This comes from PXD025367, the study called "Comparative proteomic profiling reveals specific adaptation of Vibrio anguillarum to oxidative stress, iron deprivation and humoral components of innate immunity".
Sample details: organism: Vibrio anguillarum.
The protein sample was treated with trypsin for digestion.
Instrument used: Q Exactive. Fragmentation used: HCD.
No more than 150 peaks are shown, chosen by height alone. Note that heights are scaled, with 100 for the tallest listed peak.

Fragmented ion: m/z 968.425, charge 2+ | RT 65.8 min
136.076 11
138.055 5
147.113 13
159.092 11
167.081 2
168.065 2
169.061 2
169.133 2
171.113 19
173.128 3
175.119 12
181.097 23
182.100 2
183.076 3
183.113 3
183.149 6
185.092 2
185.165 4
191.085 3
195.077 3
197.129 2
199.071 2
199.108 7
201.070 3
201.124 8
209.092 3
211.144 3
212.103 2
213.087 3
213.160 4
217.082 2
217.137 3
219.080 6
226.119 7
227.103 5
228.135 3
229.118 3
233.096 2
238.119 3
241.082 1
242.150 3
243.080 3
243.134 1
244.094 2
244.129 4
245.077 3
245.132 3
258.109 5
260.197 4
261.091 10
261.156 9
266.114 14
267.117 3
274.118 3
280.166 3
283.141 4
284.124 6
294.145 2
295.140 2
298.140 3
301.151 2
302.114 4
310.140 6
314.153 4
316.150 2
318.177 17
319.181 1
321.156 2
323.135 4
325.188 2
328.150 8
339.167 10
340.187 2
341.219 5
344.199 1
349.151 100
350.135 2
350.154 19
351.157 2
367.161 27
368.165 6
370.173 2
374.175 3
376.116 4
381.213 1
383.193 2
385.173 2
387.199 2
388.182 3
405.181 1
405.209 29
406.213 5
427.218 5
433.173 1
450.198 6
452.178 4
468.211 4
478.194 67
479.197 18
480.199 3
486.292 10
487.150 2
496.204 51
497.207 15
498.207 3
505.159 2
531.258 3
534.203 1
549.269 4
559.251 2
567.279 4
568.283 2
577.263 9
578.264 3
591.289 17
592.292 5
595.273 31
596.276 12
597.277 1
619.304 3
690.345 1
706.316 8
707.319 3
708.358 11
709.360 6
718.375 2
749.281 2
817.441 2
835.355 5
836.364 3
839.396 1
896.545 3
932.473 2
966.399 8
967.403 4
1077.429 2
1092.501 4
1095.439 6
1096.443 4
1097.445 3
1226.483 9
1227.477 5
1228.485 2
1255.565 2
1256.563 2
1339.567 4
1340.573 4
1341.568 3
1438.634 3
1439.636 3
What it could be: {"MSISDFYC(+57.02)DVVSELDR": "60%", "MSLSDFYC(+57.02)DVVSELDR": "30%"}
Annotation, assuming the first:
imm Y	136.076
y1	175.119
a2	191.085
b2-H2O	201.070
b2	219.080
b3-H2O	314.153
y5	619.304
y6	718.375
y7	817.441
y8	932.473
y9	1092.501
y10	1255.565
y10+i	1256.563